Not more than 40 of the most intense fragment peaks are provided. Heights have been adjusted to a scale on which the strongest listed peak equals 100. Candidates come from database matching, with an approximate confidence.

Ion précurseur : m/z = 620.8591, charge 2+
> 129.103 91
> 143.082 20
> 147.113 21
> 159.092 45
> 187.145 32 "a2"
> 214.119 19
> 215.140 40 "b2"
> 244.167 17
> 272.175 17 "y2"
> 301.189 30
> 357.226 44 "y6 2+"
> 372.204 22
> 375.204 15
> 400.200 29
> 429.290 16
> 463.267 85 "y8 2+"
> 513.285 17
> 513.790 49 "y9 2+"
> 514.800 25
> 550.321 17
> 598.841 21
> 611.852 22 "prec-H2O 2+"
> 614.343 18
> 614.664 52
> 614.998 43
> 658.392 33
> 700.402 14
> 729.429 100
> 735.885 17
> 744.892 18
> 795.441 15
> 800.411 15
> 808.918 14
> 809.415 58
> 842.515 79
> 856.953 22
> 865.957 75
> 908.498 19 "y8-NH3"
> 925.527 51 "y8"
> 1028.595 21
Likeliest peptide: TLTPDVSVRPR
How sure: very likely
Other contenders: n/a
Modified residues: none | Formula: C53H93N17O17 | Calculated monoisotopic mass: 1239.6935 Da | Mass error: +8.1 ppm | Explained intensity: 26% | Bonds covered: 4 of 10 | Source protein: Menaquinone reductase, iron-sulfur cluster-binding subunit (qrcC, Q72E85) | Location: 139-149 | Measured neutral mass: 1239.704 Da | Stretches of unproven order: T1-L2, P4-D5, V6-R9, P10-R11
Another precursor seems to contribute: AAAWLATQKPGK (2+), giving 143.08 (b2); 147.11 (y1); 214.12 (b3); 301.19 (y3); 400.20 (b4); 513.29 (b5); 658.39 (y6); 729.43 (y7); 842.52 (y8); 1028.60 (y9)

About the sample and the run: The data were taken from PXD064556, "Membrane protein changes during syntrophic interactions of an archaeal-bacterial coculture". The study's record names Nitratidesulfovibrio vulgaris str. Hildenborough and Methanococcus maripaludis S2. The sample: material: whole cells; medium: CCMA medium, anaerobic, 37 °C; time: stationary phase. For digestion, trypsin was used. Mass spectrometer Orbitrap Exploris 480, fragmentation HCD.